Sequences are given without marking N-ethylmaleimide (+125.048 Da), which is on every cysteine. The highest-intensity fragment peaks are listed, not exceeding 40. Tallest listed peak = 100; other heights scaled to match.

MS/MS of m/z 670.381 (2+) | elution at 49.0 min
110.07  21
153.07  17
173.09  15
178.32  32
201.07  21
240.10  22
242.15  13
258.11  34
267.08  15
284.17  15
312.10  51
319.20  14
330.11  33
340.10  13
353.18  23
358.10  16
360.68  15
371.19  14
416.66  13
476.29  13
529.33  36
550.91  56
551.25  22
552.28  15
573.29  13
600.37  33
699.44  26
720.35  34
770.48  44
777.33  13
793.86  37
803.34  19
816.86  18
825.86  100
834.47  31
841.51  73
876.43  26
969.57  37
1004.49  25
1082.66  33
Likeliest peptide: EQLQAAVAPITAK, probability 0.99
Mods: none
Share of listed intensity explained: 39%
Cleavages seen: 8 of 12
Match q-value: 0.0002
Measured neutral mass: 1338.747 Da
Peak assignments:
110.07  21 ?
153.07  17 ?
173.09  15 ?
178.32  32 ?
201.07  21 ?
240.10  22 b2-H2O
242.15  13 internal-AAV
258.11  34 b2
267.08  15 ?
284.17  15 ?
312.10  51 ?
319.20  14 y3
330.11  33 ?
340.10  13 ?
353.18  23 b3-H2O
358.10  16 ?
360.68  15 ?
371.19  14 b3
416.66  13 ?
476.29  13 y10-H2O(2+)
529.33  36 y5
550.91  56 ?
551.25  22 ?
552.28  15 b5-H2O
573.29  13 ?
600.37  33 y6
699.44  26 y7
720.35  34 ?
770.48  44 y8
777.33  13 ?
793.86  37 ?
803.34  19 ?
816.86  18 ?
825.86  100 ?
834.47  31 ?
841.51  73 y9
876.43  26 ?
969.57  37 y10
1004.49  25 ?
1082.66  33 y11

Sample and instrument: Species in the dataset: Yarrowia lipolytica and Rhodotorula toruloides. Recorded for this sample: strain: IFO0880; material: cells; method: label-free data-dependent acquisition, Orbitrap Fusion Lumos. Proteolytic enzyme: trypsin. Method used for fragmentation: HCD.